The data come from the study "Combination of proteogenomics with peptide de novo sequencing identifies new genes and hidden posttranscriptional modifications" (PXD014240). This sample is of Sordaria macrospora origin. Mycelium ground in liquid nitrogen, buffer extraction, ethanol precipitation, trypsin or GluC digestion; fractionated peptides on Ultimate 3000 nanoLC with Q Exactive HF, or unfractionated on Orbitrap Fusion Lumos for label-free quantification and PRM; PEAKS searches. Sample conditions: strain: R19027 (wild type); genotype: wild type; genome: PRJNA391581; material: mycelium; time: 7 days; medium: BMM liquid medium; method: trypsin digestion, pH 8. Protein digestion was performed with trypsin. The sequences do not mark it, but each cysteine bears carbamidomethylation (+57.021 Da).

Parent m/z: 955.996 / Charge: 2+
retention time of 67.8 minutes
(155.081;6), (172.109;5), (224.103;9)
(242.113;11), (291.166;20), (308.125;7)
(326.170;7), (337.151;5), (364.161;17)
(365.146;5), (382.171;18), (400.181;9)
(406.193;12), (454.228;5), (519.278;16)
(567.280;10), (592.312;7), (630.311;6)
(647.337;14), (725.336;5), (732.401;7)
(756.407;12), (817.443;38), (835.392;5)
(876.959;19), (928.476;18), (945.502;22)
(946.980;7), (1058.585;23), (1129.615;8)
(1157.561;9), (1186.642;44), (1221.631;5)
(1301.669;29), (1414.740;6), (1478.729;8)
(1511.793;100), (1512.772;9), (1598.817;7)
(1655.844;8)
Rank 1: TGPGSPLDGAIQGLQIN[Deamidated]GSK (firm)
Intensity explained: 87% | Cleavages seen: 15 of 19 | Measured neutral mass: 1909.977 Da | Residues the ladder does not order: T1-G2, G13-L14, G18-K20
Identified fragments:
ion	m/z
y3	291.166
y4	406.193
y5	519.278
y6	647.337
y8	817.443
y9	945.502
y10	1058.585
y11	1129.615
y12	1186.642
y13	1301.669
y14	1414.740
y15	1511.793
y15^2+	756.407
y16	1598.817
y17	1655.844
y18^2+	876.959
b5	400.181
b8	725.336
y6-NH3	630.311
y9-NH3	928.476
b5-H2O	382.171
b7-H2O	592.312
b10-H2O	835.392
p-H2O^2+	946.980
internal-GP	155.081
internal-PGS-H2O	224.103
internal-PGS	242.113
internal-PLD	326.170
internal-PLDGA	454.228
internal-PGSPLD	567.280